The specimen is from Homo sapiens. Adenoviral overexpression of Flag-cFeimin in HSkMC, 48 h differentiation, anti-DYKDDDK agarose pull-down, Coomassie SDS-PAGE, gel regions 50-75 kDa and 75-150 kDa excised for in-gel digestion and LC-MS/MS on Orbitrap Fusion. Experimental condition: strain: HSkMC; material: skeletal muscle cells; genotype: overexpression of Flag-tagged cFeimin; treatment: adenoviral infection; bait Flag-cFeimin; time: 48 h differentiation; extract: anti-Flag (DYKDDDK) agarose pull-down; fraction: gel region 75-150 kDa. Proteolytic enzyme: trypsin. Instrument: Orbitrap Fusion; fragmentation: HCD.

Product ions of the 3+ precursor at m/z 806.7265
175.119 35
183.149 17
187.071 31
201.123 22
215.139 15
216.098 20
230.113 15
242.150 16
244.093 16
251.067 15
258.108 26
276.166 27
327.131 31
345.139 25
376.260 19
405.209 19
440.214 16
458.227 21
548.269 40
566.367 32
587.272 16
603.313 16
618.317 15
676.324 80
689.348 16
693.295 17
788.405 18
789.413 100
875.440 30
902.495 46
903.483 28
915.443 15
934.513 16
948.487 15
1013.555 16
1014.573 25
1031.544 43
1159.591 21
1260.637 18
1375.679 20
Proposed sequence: DAASLESQLQDTQELLQE[Methyl]ETR (prob. 0.85) or none of these (prob. 0.15)
PTMs: methylation on E18
Cleavages seen: 17 of 20
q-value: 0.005
Protein match: Myosin-10 (MYH10, P35580)
Species: Homo sapiens
Order taken from the database: D1-A2, S7-L9
Assignments:
y1 175.119
y2 276.166
y3 405.209
y4 548.269
y5 676.324
y6 789.413
y7 902.495
y8 1031.544
y9 1159.591
y10 1260.637
y11 1375.679
b2 187.071
b3 258.108
b4 345.139
b5 458.227
b6 587.272
b9 915.443
b4-H2O 327.131
b5-H2O 440.214
a3 230.113
internal SL 201.123
internal SQ 216.098
internal QL 242.150
internal QD 244.093